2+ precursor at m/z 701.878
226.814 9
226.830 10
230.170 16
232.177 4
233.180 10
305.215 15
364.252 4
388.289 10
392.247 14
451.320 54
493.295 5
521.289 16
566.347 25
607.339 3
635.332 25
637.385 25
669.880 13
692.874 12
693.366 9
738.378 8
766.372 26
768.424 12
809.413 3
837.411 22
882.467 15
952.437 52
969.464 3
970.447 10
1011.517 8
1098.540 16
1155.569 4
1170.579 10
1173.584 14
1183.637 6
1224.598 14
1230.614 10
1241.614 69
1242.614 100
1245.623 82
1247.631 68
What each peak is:
y1	451.32
y2	566.35
y3	637.39
y4	768.42
y5	882.47
y6	1011.52
b1	392.25
b2	521.29
b3	635.33
b4	766.37
b5	837.41
b6	952.44
a1	364.25
a2	493.30
a3	607.34
a4	738.38
a5	809.41
precursor-H2O²⁺	692.87
precursor-NH3²⁺	693.37
cleaved tag	305.22
Peptide: (tmtpro)-SENMADK(tmtpro) [very strong]
Modified residues: a TMTpro tag on the N-terminus and a TMTpro tag on K7
Elemental formula: C46[13C]14H101N11[15N]4O20S
Share of listed intensity explained: 43%
Bonds covered: 6 of 6
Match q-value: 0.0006
Protein: Uncharacterized protein (Bd2456, Q6MKE2)
Observed mass: 1401.741 Da
Residues the ladder does not order: none

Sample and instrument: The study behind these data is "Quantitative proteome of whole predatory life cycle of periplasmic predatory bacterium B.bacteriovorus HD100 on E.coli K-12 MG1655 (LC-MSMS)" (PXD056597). The sample was taken from Bdellovibrio bacteriovorus HD100. Sample conditions: strain: HD100 and K-12 MG1655; material: cell pellet; genotype: wild type; medium: Ca/HEPES buffer. Cleavage enzyme: trypsin. MS instrument: Orbitrap Fusion Lumos.